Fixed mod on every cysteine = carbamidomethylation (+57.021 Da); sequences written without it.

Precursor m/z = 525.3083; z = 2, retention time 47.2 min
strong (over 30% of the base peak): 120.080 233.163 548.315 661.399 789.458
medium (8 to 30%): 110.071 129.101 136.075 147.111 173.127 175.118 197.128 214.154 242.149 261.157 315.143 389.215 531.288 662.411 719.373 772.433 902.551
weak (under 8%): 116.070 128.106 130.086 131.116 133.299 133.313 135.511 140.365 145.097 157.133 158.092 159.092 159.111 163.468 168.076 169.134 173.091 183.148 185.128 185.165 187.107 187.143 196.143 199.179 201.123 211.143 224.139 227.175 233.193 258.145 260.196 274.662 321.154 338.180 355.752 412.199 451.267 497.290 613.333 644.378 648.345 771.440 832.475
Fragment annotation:
120.080,Imm-F
136.075,Imm-Y
158.092,y1-NH3
175.118,y1
183.148,int(IP-CO)
211.143,int(IP)
214.154,int(LQ-CO)
233.163,a2
242.149,int(LQ)
261.157,b2
274.662,y4++
321.154,y2-NH3
338.180,y2
389.215,b3
451.267,y3
531.288,y4-NH3
548.315,y4
644.378,y5-NH3
661.399,y5
772.433,y6-NH3
789.458,y6
902.551,y7
Rank 1: FLQIPLYR, very high
Modified residues: none | Elemental formula: C52H80N12O11 | Theoretical neutral mass: 1048.6070 Da | Bonds covered: 7 of 7 | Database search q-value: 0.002 | Peptide ends: one end was not made by the enzyme

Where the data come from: Digestion protease: trypsin. Acquisition details: instrument Orbitrap Exploris 480, fragmentation HCD.